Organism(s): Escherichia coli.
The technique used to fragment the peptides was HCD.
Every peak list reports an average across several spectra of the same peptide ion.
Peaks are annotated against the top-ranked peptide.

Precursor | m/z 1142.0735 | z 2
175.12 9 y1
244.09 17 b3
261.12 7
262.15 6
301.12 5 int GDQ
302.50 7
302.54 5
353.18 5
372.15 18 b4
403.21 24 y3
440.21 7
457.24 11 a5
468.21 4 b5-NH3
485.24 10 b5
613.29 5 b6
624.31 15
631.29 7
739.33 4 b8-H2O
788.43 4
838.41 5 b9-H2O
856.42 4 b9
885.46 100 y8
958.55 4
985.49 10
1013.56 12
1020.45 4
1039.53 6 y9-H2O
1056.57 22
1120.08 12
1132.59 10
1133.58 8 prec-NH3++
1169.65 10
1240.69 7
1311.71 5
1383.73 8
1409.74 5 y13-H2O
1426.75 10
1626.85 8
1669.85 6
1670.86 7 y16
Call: AGDQIQSGVDAAIK(co2)PGNTLPMR, 90%
Formula: C95H159N29O34S | Cleavages seen: 8 of 21 | Order taken from the database: A1-D3, S7-V9, D10-K14, P15-L19, P20-M21